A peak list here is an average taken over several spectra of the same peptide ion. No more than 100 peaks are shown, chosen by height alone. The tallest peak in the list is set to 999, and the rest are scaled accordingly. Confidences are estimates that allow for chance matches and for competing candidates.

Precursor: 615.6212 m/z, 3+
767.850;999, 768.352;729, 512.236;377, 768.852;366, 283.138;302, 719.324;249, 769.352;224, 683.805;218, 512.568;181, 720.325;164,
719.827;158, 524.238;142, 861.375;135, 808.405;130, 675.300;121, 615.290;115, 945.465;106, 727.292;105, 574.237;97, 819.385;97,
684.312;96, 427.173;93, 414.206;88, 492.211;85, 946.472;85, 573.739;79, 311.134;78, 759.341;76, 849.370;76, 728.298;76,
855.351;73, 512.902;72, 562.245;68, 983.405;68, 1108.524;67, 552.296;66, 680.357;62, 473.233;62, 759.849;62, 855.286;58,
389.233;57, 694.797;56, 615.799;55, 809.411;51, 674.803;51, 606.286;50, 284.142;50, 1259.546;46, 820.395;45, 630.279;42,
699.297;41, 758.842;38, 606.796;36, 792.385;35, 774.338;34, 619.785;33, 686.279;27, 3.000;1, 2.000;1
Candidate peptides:
* FYPAEEYHQQYLEK, near certain
Mods: none
Calculated mass: 1843.8417 Da
Bond coverage: 9 of 13
Order not fixed by the main ion series: F1-Y2, L12-K14
Peak labels:
389.233 → y(3) +LEK
552.296 → y(4) +Y
680.357 → y(5) +Q
808.405 → y(6) +Q
945.465 → y(7) +H
473.233 → y(7)²⁺
1108.524 → y(8) +Y
683.805 → y(10)²⁺ +EE
719.324 → y(11)²⁺ +A
767.850 → y(12)²⁺ +P
512.236 → y(12)³⁺
311.134 → b(2) +FY
674.803 → y(10)-H2O²⁺
675.300 → y(10)-NH3²⁺
758.842 → y(12)-H2O²⁺
759.341 → y(12)-NH3²⁺
574.237 → b(9)-H2O²⁺
283.138 → a(2)
427.173 → int(PAEE)
727.292 → int(PAEEYH)
284.142 → a(2) 13C
512.568 → y(12)³⁺ 13C
512.902 → y(12)³⁺ 13C2
684.312 → y(10)²⁺ 13C
719.827 → y(11)²⁺ 13C
720.325 → y(11)²⁺ 13C2
728.298 → int(PAEEYH) 13C
759.849 → y(12)-NH3²⁺ 13C
768.352 → y(12)²⁺ 13C
768.852 → y(12)²⁺ 13C2
769.352 → y(12)²⁺ 13C3
809.411 → y(6) 13C
946.472 → y(7) 13C

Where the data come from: The biological source of the sample is Zea mays. Dissociation method: CID.